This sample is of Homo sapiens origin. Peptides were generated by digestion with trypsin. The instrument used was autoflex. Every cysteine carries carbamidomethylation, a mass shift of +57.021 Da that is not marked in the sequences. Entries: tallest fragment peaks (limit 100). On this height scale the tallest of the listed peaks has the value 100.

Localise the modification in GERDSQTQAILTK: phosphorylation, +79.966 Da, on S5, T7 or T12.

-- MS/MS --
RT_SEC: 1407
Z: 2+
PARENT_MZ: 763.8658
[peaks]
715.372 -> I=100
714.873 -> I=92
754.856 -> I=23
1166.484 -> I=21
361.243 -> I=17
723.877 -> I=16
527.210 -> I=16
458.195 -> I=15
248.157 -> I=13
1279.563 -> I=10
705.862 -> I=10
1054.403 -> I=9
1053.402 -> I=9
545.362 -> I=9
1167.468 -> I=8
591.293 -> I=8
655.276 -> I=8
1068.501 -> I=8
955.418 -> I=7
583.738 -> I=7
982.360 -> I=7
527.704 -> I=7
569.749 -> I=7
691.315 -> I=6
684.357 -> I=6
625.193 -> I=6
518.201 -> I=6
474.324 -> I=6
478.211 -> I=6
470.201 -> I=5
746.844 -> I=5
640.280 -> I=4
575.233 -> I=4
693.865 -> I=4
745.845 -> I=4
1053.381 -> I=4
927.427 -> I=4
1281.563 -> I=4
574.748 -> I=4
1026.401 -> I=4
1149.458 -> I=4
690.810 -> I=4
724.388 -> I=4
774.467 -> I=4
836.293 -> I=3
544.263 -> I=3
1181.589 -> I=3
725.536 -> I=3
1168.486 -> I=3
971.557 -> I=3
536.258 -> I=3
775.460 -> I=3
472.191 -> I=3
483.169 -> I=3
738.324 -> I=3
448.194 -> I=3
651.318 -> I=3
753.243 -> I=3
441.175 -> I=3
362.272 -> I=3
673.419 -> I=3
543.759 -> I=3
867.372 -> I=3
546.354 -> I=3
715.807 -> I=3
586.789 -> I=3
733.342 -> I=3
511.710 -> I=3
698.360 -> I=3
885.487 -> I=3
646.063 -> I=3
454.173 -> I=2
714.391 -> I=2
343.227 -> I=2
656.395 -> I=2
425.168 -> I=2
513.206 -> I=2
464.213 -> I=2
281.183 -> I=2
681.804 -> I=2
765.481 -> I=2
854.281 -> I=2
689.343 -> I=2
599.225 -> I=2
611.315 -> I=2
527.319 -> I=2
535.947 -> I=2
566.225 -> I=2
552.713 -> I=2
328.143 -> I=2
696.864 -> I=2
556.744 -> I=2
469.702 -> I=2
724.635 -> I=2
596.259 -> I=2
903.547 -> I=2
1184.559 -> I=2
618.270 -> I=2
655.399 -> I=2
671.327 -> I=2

Localization to S5 is in line with b5 at 625.193, b6 at 753.243 and y7 at 774.467; localization to T7 is not. y2 at 248.157, y3 at 361.243 and b10 at 1166.484 can be matched with the modification on S5, but not with it on T12. The modification is placed on S5, which gives GERDS(ph)QTQAILTK.

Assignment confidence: very strong, 99%
Labelled peaks: 248.157 = y2, 361.243 = y3, 474.324 = y4, 545.362 = y5, 673.419 = y6, 774.467 = y7, 1184.559 = y10, 458.195 = b4, 625.193 = b5, 753.243 = b6, 982.360 = b8, 1053.402 = b9, 527.210 = b9 2+, 1166.484 = b10, 583.738 = b10 2+, 1279.563 = b11, 640.280 = b11 2+, 690.810 = b12 2+, 343.227 = y3-H2O, 655.399 = y6-H2O, 656.395 = y6-NH3, 885.487 = y8-NH3, 971.557 = y9-H3PO4, 441.175 = b4-NH3, 655.276 = b6-H3PO4, 328.143 = b6-H3PO4 2+, 836.293 = b7-H2O, 483.169 = b8-NH3 2+, 955.418 = b9-H3PO4, 478.211 = b9-H3PO4 2+, 518.201 = b9-H2O 2+, 1068.501 = b10-H3PO4, 1149.458 = b10-NH3, 574.748 = b10-H2O 2+, 575.233 = b10-NH3 2+, 1181.589 = b11-H3PO4, 591.293 = b11-H3PO4 2+, 681.804 = b12-H2O 2+, 714.873 = precursor-H3PO4 2+, 754.856 = precursor-H2O 2+, 715.372 = precursor-H3PO4 2+ isotope, 1054.403 = b9 isotope